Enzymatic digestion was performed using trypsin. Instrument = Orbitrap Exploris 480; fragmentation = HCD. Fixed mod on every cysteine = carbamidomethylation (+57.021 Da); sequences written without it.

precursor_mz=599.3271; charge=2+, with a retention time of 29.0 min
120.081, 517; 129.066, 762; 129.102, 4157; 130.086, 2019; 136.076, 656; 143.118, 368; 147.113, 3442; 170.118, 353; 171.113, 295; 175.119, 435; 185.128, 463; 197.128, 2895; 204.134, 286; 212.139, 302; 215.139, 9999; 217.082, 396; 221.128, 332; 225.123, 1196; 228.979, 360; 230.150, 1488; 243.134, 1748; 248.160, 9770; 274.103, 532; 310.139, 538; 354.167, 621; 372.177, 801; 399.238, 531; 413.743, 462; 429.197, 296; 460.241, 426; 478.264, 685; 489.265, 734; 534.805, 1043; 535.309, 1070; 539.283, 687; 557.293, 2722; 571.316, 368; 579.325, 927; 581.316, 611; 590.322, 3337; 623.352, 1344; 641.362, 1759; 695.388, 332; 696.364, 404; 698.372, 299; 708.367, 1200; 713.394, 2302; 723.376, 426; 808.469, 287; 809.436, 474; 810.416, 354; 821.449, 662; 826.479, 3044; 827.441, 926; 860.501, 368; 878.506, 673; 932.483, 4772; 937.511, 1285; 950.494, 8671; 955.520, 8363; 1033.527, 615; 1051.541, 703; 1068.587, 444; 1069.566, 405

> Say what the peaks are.
147.113 is y1 +K, 248.160 is y2 +T, 460.241 is y4 +PD, 557.293 is y5 +P, 713.394 is y6 +R, 826.479 is y7 +I, 413.743 is y7++, 955.520 is y8 +E, 478.264 is y8++, 534.805 is y9++ +I, 243.134 is b2 +EI, 372.177 is b3 +E, 641.362 is b5 +IR, 950.494 is b8 +PPD, 1051.541 is b9 +T, 129.102 is y1-H2O, 130.086 is y1-NH3, 230.150 is y2-H2O, 539.283 is y5-H2O, 695.388 is y6-H2O, 696.364 is y6-NH3, 808.469 is y7-H2O, 937.511 is y8-H2O, 225.123 is b2-H2O, 354.167 is b3-H2O, 623.352 is b5-H2O, 932.483 is b8-H2O, 1033.527 is b9-H2O, 215.139 is a2, 590.322 is p-H2O++, 217.082 is DT internal, 310.139 is PPD internal, 535.309 is y9++ iso1

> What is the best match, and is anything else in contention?
EIEIRPPDTK - 99%

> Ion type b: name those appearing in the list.
b2, b3, b5, b8 and b9.